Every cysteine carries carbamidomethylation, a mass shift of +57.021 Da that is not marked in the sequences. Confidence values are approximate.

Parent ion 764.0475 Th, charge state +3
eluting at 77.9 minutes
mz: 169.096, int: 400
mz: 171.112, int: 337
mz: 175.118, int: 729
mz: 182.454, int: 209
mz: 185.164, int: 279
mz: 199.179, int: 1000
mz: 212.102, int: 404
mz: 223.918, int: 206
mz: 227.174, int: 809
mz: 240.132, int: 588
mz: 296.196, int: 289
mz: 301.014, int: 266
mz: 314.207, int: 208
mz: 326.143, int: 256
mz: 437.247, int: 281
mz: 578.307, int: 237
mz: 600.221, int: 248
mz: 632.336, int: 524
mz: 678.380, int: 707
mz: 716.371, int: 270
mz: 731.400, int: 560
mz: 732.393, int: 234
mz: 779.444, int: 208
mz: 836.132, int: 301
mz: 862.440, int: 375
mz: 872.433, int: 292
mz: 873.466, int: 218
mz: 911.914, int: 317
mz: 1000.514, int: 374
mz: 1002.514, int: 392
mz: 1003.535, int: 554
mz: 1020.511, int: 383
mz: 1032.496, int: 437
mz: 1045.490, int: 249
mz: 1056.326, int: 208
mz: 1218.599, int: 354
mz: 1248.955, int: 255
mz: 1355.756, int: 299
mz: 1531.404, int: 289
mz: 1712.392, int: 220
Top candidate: LLFVCNPNNPTGTMVSAEAVR
Probability correct: 0.90
Elemental formula: C98H160N28O31S2
Calculated mass: 2289.1246 Da
Intensity explained: 34%
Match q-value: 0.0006
Protein's organism: Nitrospira moscoviensis
Neutral mass: 2289.121 Da
Stretches of unproven order: F3-N9, P10-T11, G12-T13, S16-V20
Peak labels: 199.179 is a2, 227.174 is b2, 175.118 is y1, 731.400 is y7, 632.336 is y6, 1020.511 is y10, 862.440 is y8, 1218.599 is y12, 326.143 is NPN internal

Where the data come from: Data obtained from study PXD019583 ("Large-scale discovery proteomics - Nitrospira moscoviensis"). The biological material was derived from Nitrospira moscoviensis. Recorded for this sample: run type: fraction series; strain: M-1; genome: NZ_CP011801.1; material: cells; medium: NOB mineral salts medium with nitrite; setting: membrane bioreactor, steady state; extract: soluble protein fraction, high pH reversed-phase fractionated; fraction: high pH fraction 7. The proteins had been digested by trypsin. The instrument used was Q Exactive.